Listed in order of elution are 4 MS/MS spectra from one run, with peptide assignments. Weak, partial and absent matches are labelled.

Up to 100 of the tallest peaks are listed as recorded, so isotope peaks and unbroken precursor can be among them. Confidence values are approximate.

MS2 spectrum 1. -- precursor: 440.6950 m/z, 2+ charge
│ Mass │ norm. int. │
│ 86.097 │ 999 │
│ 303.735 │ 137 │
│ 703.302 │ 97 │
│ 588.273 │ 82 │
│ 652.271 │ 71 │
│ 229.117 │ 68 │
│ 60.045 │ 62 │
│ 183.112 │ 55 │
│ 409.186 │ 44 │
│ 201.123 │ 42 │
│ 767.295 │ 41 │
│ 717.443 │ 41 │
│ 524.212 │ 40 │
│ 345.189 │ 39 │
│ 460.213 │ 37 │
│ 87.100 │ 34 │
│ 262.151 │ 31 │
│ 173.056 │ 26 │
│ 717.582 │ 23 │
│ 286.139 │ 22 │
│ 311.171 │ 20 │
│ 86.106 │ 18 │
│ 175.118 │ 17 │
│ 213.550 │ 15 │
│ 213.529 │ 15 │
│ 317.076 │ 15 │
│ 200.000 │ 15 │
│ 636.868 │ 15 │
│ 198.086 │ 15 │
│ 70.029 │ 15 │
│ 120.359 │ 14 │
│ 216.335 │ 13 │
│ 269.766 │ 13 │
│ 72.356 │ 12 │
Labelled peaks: 175.12 y1 +R; 262.15 y2 +S; 409.19 y3 +M[Oxidation]; 524.21 y4 +D; 652.27 y6 +GA; 767.30 y7 +N[Deamidated]; 229.12 b2 +LN[Deamidated]; 286.14 b3 +G; 345.19 y3-CH4SO; 460.21 y4-CH4SO; 588.27 y6-CH4SO; 703.30 y7-CH4SO; 201.12 a2; 173.06 N[Deamidated]G internal; 60.05 imm(S); 86.10 imm(L/I); 87.10 imm(L/I) isotope
Top candidate: LN[Deamidated]GADM[Oxidation]SR
P(correct): 0.99
Molecular formula: C33H57N11O15S
Theoretical neutral mass: 879.3756 Da
Bond coverage: 7 of 7
Protein: Small ribosomal subunit protein uS3 (rpsC, A0A3F3H220)
Protein positions: 165-172

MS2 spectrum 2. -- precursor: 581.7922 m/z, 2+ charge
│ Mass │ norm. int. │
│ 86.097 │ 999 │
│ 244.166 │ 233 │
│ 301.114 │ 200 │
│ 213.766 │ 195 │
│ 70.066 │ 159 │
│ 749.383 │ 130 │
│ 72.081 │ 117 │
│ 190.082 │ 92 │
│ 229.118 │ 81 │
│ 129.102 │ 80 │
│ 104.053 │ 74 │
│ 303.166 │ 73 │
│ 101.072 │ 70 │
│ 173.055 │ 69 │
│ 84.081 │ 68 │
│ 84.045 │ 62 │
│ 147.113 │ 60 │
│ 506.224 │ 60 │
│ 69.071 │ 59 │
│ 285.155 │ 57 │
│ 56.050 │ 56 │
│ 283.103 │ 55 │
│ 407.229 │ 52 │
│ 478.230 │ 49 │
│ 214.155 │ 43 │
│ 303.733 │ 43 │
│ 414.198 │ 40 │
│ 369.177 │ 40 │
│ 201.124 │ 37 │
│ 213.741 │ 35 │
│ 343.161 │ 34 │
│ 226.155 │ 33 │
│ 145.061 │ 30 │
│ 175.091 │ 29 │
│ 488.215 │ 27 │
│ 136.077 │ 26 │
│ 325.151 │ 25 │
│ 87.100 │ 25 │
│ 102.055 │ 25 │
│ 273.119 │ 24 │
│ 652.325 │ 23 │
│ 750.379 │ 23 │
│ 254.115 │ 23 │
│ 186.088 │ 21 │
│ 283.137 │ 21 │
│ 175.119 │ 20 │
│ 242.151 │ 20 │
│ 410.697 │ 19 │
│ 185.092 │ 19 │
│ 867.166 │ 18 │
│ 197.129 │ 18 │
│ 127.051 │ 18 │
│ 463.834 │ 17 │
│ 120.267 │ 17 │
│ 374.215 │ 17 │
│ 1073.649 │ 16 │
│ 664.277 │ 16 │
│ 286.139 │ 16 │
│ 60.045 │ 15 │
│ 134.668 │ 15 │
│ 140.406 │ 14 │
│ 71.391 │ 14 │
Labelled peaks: 147.11 y1 +K; 244.17 y2 +P; 407.23 y3 +Y; 652.33 y6 +SSA; 749.38 y7 +P; 229.12 b2 +IN[Deamidated]; 286.14 b3 +G; 414.20 b4 +Q; 129.10 y1-H2O; 226.16 y2-H2O; 201.12 a2; 145.06 N[Deamidated]G-CO internal; 173.06 N[Deamidated]G internal; 185.09 PS internal; 186.09 GQ internal; 301.11 N[Deamidated]GQ internal; 343.16 PSSA internal; 506.22 PSSAY internal; 60.05 imm(S); 70.07 imm(P); 84.05 imm(Q-NH3); 84.08 imm(K-NH3); 86.10 imm(L/I); 101.07 imm(Q); 136.08 imm(Y); 87.10 imm(L/I) isotope
Top candidate: IN[Deamidated]GQPSSAYPK
P(correct): 0.98
Molecular formula: C51H79N13O18
Theoretical neutral mass: 1161.5666 Da
Bond coverage: 7 of 10
Protein: Beta sliding clamp (dnaN, A0A3F3HG34)
Protein positions: 113-123

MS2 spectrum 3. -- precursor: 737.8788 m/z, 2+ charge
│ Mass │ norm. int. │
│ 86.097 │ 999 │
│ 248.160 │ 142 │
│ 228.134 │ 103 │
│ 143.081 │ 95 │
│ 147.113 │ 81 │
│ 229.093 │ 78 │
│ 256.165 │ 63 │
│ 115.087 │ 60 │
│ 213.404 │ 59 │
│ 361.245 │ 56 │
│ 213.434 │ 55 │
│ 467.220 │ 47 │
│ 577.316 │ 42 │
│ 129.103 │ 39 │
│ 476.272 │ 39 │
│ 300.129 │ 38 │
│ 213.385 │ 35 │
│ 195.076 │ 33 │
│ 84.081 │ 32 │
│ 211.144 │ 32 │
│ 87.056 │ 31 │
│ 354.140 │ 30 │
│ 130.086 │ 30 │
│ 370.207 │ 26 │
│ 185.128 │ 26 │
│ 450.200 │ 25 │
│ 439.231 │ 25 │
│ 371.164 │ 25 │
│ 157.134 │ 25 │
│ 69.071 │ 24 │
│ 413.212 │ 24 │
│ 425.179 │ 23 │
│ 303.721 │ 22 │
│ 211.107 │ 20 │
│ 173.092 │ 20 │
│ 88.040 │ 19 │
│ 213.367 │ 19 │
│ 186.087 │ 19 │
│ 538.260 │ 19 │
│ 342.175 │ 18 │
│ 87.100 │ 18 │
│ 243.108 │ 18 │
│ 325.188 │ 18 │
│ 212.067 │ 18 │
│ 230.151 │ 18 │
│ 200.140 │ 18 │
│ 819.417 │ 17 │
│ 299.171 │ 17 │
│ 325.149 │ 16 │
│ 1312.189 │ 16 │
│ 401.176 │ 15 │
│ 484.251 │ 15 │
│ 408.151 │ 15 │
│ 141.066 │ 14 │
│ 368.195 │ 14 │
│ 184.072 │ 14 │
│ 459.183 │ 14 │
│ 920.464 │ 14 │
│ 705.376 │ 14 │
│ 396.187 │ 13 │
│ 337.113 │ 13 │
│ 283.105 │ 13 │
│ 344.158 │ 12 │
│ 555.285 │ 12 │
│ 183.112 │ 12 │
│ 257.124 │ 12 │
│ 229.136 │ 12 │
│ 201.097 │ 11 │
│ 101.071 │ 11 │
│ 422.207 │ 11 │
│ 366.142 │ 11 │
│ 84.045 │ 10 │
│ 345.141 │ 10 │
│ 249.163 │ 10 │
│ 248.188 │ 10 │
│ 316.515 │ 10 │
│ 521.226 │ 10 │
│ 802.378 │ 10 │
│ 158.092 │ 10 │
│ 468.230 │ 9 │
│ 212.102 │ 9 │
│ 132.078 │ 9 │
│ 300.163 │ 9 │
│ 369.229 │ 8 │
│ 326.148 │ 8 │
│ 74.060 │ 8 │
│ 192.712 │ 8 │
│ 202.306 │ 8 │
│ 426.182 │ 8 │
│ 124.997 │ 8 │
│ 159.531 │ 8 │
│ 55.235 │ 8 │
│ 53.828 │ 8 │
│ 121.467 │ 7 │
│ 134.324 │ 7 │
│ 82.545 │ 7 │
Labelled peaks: 147.11 y1 +K; 248.16 y2 +T; 361.25 y3 +I; 476.27 y4 +D; 577.32 y5 +T; 705.38 y6 +Q; 819.42 y7 +N; 920.46 y8 +T; 143.08 b2 +AA; 256.17 b3 +I; 370.21 b4 +N; 484.25 b5 +N; 555.29 b6 +A; 129.10 y1-H2O; 130.09 y1-NH3; 230.15 y2-H2O; 467.22 b5-NH3; 538.26 b6-NH3; 115.09 a2; 157.13 AI-CO internal; 158.09 NA-CO internal; 173.09 AT internal; 185.13 AI internal; 186.09 NA internal; 200.14 IN-CO internal; 201.10 NN-CO internal; 228.13 IN internal; 229.09 NN internal; 243.11 NQ internal; 299.17 AIN internal; 300.13 NNA internal; 342.18 INN internal; 344.16 TNQ internal; 345.14 QTD internal; 401.18 NNAT internal; 413.21 AINN internal; 459.18 NQTD internal; 74.06 imm(T); 84.05 imm(Q-NH3); 84.08 imm(K-NH3); 86.10 imm(L/I); 87.06 imm(N); 88.04 imm(D); 101.07 imm(Q); 87.10 imm(L/I) isotope; 229.14 IN internal isotope; 249.16 y2 isotope
Top candidate: AAINNATNQTDITK
P(correct): 0.75

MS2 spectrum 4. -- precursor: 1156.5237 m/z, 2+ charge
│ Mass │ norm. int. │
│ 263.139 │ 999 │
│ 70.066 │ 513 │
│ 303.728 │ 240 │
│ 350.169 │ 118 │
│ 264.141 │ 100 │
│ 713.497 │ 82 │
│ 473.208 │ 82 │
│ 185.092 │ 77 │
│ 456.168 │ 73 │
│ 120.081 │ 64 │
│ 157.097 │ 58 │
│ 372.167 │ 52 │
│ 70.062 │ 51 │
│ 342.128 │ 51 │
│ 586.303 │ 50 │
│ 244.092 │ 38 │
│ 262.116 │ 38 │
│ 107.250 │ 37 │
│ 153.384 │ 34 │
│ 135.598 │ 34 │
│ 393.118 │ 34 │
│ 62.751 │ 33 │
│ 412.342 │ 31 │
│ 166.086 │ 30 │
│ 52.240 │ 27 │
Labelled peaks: 166.09 y1 +F; 263.14 y2 +P; 350.17 y3 +S; 372.17 b3 +AYH; 473.21 b4 +T; 586.30 b5 +L; 157.10 SP-CO internal; 185.09 SP internal; 244.09 EN internal; 342.13 PDE internal; 70.07 imm(P); 120.08 imm(F); 264.14 y2 isotope
Top candidate: AYHTLVSGESEVPDENFSSPF
P(correct): 0.80

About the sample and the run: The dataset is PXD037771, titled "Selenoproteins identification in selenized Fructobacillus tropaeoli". This one is from Fructobacillus tropaeoli. The sample: strain: CRL 2034; material: cell-free extract; medium: MRSf; time: 24 h growth; extract: size-exclusion chromatography selenium peak fraction, trypsin digest. Protein digestion was performed with trypsin. Fragment spectra were generated by HCD and measured on Q Exactive HF.